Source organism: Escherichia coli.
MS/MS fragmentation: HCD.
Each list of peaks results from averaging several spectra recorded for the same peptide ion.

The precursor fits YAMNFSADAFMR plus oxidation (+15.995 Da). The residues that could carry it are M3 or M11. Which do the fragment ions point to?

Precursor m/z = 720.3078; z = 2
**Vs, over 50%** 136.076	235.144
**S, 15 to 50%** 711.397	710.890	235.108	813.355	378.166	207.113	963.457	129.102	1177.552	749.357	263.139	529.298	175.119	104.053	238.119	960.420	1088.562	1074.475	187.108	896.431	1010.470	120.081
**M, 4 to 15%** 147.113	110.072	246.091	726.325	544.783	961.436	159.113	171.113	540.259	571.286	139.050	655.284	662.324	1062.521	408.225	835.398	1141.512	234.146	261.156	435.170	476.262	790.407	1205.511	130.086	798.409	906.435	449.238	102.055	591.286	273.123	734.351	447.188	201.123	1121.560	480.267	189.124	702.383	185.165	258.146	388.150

It is M11, and not M3, that fits y7 at 813.355, y8 at 960.420 and y9 at 1074.475. Site = M11; peptide = YAMNFSADAFM[+15.9949]R.

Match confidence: secure
Peak identities:
- y1 +R, 175.119
- y4 +AFM[+15.9949], 540.259
- y5 +D, 655.284
- y6 +A, 726.325
- y7 +S, 813.355
- y8 +F, 960.420
- y9 +N, 1074.475
- y10 +M, 1205.511
- b2 +YA, 235.108
- y4-64, 476.262
- y5-64, 591.286
- y6-64, 662.324
- y7-64, 749.357
- y8-64, 896.431
- y9-64, 1010.470
- y10-64, 1141.512
- a2, 207.113
- M immonium, 104.053
- F immonium, 120.081
- Y immonium, 136.076
- y8 13C, 961.436